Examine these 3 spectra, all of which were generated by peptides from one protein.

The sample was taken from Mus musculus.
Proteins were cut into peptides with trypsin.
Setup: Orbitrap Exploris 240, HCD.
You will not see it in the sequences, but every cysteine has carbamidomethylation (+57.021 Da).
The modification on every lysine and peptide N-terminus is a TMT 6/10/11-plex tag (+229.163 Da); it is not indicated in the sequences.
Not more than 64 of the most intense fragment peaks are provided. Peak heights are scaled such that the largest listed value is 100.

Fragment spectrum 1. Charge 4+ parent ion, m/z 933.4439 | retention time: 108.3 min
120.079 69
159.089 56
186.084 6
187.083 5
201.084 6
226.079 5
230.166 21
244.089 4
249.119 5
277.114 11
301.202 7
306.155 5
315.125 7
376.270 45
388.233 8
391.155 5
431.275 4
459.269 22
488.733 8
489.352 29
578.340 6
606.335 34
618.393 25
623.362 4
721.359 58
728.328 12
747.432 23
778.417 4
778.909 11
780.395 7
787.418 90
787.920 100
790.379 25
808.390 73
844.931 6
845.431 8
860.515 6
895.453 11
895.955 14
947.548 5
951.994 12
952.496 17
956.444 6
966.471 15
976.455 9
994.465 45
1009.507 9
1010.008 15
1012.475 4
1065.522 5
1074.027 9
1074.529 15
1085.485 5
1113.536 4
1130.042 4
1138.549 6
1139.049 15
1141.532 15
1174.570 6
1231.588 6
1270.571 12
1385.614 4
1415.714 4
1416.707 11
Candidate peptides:
* ASAFN(deam)SWFENAEEDLTDPVRCNSLEEIK: 0.99
Annotated peaks: 787.920 (y(11)++ 13C); 787.418 (y(11)++); 808.390 (b(6)+); 120.079 (F immonium); 721.359 (b(5)+); 159.089 (W immonium); 994.465 (b(7)+); 376.270 (y(1)+); 606.335 (b(4)+); 489.352 (y(2)+); 790.379 (b(6)-H2O+); 618.393 (y(3)+); 747.432 (y(4)+); 459.269 (b(3)+); 230.166 (intact tag); 952.496 (y(14)++ 13C); 1010.008 (y(15)++ 13C); 1141.532 (b(8)+); 966.471 (a(7)+); 1139.049 (y(17)++ 13C); 1074.529 (y(16)++ 13C); 895.955 (y(13)++ 13C); 951.994 (y(14)++); 1270.571 (b(9)+); 778.909 (y(11)-NH3++); 895.453 (y(13)++); 277.114 (internal FE); 976.455 (b(7)-H2O+); 1074.027 (y(16)++); 1009.507 (y(15)++); 845.431 (y(12)++ 13C); 388.233 (b(2)+); 780.395 (a(6)+); 315.125 (internal ENA); 301.202 (b(1)+); 1138.549 (y(17)++); 860.515 (y(5)+); 578.340 (a(4)+); 186.084 (internal NA); 844.931 (y(12)++); 201.084 (internal AE); 1065.522 (y(16)-NH3++); 226.079 (internal EN-H2O); 391.155 (internal FEN); 249.119 (internal FE-CO); 947.548 (y(6)+); 244.089 (internal EN); 1113.536 (a(8)+); 431.275 (a(3)+); 1130.042 (y(17)-NH3++); 778.417 (y(11)-H2O++)

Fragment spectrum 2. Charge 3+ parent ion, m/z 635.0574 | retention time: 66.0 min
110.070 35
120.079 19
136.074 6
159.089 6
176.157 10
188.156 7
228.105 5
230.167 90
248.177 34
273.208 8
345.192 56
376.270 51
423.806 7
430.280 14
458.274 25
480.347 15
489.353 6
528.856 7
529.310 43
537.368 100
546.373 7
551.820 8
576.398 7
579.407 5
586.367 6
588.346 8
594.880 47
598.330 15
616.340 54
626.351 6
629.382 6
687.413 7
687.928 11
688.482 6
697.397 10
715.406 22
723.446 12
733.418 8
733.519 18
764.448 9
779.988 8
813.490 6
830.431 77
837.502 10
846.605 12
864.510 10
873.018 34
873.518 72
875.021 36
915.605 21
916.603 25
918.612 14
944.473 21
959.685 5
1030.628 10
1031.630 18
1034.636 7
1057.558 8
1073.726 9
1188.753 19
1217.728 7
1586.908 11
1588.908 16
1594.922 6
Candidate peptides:
* DLASVN(deam)NLLKK: 0.99
Annotated peaks: 537.368 (y(5)++); 230.167 (intact tag); 830.431 (b(6)+); 345.192 (b(1)+); 616.340 (b(4)+); 376.270 (y(1)+); 594.880 (y(6)++); 529.310 (b(3)+); 458.274 (b(2)+); 715.406 (b(5)+); 944.473 (b(7)+); 1188.753 (y(6)+); 733.519 (y(2)+); 598.330 (b(4)-H2O+); 480.347 (y(4)++); 430.280 (a(2)+); 723.446 (y(9)++); 846.605 (y(3)+); 687.928 (y(8)++); 697.397 (b(5)-H2O+); 764.448 (b(10)++); 1073.726 (y(5)+); 779.988 (y(10)++); 1057.558 (b(8)+); 588.346 (a(4)+); 423.806 (y(3)++); 528.856 (y(5)-NH3++); 687.413 (a(5)+); 629.382 (p-NH3+++); 586.367 (y(6)-NH3++); 959.685 (y(4)+)

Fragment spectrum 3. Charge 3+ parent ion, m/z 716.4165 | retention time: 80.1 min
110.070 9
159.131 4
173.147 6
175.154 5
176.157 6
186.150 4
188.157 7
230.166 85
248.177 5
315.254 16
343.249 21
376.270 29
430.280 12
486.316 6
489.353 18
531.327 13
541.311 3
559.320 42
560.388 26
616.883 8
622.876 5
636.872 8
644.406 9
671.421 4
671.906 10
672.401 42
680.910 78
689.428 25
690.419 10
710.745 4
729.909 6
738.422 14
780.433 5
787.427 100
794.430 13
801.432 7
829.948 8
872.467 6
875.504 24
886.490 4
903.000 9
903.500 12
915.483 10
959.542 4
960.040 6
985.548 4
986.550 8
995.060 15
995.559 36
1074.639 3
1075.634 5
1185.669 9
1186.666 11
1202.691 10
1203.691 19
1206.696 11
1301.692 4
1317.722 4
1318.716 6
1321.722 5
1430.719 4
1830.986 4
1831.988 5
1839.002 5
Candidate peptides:
* LSELN(deam)QKWEALK: 0.99
Annotated peaks: 787.427 (b(5)+); 230.166 (intact tag); 680.910 (y(7)++); 672.401 (b(4)+); 559.320 (b(3)+); 376.270 (y(1)+); 560.388 (y(3)+); 689.428 (y(4)+); 875.504 (y(5)+); 343.249 (b(1)+); 489.353 (y(2)+); 315.254 (a(1)+); 738.422 (y(8)++); 794.430 (b(9)++); 531.327 (a(3)+); 903.500 (y(11)++ 13C); 430.280 (b(2)+); 671.906 (y(7)-H2O++); 915.483 (b(6)+); 644.406 (a(4)+); 903.000 (y(11)++); 636.872 (b(7)++); 829.948 (b(10)++); 616.883 (y(6)++); 801.432 (internal QKWE); 729.909 (b(8)++); 486.316 (internal QK); 710.745 (p-NH3+++); 886.490 (b(11)++); 671.421 (y(4)-H2O+); 541.311 (b(3)-H2O+)

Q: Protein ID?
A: Spectrin alpha chain, non-erythrocytic 1 (Sptan1, P16546).